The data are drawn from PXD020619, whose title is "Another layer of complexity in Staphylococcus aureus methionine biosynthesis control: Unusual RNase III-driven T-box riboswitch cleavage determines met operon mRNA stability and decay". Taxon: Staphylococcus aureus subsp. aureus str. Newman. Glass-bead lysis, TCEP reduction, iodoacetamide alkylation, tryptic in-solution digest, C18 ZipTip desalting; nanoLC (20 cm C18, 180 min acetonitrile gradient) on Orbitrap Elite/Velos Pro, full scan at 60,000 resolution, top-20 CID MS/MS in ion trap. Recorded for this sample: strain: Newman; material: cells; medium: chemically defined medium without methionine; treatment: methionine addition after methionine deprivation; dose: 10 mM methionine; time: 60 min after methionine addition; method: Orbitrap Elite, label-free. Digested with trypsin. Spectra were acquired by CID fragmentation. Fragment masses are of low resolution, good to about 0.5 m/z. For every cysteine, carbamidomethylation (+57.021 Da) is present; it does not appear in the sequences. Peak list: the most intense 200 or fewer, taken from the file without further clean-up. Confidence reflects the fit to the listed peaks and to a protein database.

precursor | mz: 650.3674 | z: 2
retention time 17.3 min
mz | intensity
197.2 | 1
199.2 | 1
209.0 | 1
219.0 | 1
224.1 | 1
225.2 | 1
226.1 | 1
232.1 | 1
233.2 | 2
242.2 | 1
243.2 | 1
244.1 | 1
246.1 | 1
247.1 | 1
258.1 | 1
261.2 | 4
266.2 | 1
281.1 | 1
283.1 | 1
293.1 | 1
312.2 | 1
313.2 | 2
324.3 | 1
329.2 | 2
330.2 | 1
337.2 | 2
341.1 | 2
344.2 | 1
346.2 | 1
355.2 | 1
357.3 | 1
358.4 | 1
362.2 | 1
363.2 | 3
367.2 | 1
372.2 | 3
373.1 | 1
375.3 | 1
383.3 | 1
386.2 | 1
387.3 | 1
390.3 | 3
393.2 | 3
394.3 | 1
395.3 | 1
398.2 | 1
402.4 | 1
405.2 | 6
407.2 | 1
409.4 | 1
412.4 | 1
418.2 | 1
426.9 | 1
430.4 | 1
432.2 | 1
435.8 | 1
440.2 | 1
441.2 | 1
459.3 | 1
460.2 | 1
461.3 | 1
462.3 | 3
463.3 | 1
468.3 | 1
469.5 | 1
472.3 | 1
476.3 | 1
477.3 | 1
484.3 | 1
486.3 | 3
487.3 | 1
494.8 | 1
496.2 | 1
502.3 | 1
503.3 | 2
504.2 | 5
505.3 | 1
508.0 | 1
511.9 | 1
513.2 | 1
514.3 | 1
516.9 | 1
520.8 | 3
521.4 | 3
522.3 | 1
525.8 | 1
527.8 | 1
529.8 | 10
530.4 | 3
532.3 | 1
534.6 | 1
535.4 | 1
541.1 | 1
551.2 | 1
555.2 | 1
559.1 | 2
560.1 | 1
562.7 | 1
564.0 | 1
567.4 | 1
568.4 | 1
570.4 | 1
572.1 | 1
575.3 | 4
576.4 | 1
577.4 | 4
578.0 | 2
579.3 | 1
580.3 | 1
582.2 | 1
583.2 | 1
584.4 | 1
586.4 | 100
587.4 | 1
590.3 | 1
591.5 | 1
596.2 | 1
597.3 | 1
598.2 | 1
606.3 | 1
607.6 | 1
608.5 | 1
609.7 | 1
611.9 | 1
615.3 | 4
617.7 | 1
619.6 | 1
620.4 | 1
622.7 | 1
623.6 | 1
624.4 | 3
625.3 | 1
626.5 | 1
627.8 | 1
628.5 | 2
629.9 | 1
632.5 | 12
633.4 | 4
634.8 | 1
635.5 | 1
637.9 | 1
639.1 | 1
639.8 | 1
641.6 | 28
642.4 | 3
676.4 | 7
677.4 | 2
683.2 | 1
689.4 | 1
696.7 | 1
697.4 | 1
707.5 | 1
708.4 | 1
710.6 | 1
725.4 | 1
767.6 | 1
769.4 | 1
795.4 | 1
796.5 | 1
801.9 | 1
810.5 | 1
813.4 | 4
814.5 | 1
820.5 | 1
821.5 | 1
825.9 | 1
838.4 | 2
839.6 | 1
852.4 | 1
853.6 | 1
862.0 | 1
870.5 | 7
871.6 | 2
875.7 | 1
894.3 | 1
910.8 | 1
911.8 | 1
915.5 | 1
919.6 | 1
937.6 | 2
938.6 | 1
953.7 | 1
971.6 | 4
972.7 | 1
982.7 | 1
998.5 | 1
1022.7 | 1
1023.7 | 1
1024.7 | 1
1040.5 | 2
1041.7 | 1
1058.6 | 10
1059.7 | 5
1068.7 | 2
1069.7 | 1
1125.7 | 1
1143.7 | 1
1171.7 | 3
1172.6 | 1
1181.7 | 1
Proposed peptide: KLSTGHTLVMGR, 0.90
Modified residues: none; Molecular formula: C55H98N18O16S; Error: +5.7 ppm; Intensity explained: 59%; Precursor neutral mass: 1298.720 Da
Peak identities:
m/z 586.4: y11++
m/z 641.6: precursor-H2O++
m/z 529.8: y10++
m/z 1058.6: y10
m/z 676.4: y6
m/z 870.5: y8
m/z 1059.7: y10 M+1
m/z 971.6: y9
m/z 575.3: y5
m/z 813.4: y7
m/z 577.4: y11-H2O++
m/z 1171.7: y11
m/z 520.8: y10-H2O++
m/z 462.3: y4
m/z 486.3: y9++
m/z 624.4: b6
m/z 363.2: y3
m/z 871.6: y8 M+1
m/z 329.2: b3
m/z 677.4: y6 M+1
m/z 1172.6: y11 M+1
m/z 814.5: y7 M+1
m/z 972.7: y9 M+1
m/z 576.4: y5 M+1
m/z 463.3: y4 M+1
m/z 625.3: b6 M+1